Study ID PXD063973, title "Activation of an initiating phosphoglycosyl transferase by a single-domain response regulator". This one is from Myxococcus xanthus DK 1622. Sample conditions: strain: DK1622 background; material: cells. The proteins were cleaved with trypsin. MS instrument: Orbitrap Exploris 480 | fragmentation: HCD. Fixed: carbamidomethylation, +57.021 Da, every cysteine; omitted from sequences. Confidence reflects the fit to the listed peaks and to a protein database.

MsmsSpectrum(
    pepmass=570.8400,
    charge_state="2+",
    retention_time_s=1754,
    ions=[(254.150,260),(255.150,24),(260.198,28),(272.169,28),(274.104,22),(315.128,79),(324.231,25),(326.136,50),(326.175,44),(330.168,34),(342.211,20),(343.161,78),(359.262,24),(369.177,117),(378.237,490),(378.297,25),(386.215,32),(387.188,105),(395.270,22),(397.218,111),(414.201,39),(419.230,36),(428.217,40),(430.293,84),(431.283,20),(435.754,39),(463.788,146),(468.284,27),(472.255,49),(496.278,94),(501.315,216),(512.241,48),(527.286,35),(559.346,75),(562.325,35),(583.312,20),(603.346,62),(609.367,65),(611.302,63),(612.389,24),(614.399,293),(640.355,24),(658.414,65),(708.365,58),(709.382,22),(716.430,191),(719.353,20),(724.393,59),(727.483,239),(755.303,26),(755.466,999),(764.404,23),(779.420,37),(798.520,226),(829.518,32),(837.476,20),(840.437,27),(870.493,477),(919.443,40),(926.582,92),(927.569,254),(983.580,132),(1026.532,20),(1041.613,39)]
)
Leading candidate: VNEALIAALAR
Match confidence: near certain
Error: -0.7 ppm; Share of listed intensity explained: 27%; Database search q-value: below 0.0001; Source protein: Non-ribosomal peptide synthetase (mchB, Q1D517); Protein positions: 2822-2832; Organism: Myxococcus xanthus; Residues the ladder does not order: A7-R11
Assigned peaks: y5 (501.315) | y6 (614.399) | y7 (727.483) | y8 (798.520) | y9 (927.569) | y10 (1041.613) | b3 (343.161) | b4 (414.201) | b5 (527.286) | b6 (640.355) | y3-17 (342.211) | b3-17 (326.136) | p-17^2+ (562.325) | internal NEA (315.128) | internal NEAL (428.217)